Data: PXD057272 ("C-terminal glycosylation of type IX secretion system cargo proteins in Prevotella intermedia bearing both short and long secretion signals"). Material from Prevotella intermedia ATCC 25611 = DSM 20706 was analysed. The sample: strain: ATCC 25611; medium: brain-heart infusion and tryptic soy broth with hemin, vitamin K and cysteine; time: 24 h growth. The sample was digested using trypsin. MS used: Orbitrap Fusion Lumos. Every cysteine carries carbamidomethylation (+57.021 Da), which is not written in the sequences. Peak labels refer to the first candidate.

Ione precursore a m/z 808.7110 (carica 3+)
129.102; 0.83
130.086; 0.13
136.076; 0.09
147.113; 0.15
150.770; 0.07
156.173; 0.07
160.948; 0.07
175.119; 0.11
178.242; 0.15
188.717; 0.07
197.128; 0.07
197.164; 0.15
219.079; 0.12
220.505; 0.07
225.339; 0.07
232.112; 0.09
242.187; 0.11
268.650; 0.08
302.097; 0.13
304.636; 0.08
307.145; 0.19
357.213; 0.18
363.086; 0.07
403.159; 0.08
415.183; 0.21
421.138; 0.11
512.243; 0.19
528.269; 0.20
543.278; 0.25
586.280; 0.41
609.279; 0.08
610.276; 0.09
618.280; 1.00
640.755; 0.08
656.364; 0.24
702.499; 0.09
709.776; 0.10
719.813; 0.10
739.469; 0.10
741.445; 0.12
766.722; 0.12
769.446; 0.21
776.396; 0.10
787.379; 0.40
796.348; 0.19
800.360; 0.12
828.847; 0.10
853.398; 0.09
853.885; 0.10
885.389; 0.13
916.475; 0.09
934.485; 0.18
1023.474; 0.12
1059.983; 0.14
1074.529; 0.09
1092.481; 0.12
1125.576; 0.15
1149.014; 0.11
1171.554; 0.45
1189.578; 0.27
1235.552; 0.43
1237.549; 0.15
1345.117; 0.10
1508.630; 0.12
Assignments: y(1)-H2O 129.10, y(1)-NH3 130.09, y(1) 147.11, M(+15.99)A internal 219.08, b(2) 242.19, DAD internal 302.10, y(2) 307.15, b(3) 357.21, LDAD internal 415.18, M(+15.99)ASD internal 421.14, y(9)^2+ 512.24, b(5) 543.28, b(11)-H2O^2+ 586.28, y(11)-H2O^2+ 609.28, y(11)^2+ 618.28, b(6) 656.36, b(7) 769.45, precursor-CH4SO^3+ 787.38, b(8) 916.48, y(9) 1023.47, b(11)-CH4SO 1125.58, b(11)-H2O 1171.55, b(11) 1189.58, y(11) 1235.55, y(14) 1508.63
Likeliest peptide: KLDADILM(+15.99)ASDPDADRVGM(+15.99)ACK
Confidence in the match: 99%
Mass error: -0.8 ppm
Matched intensity: 62%
Backbone bonds with an ion: 10 of 21
Measured neutral mass: 2423.111 Da
Order taken from the database: K1-L2, A4-D5, A9-D11, P12-D13, A14-A20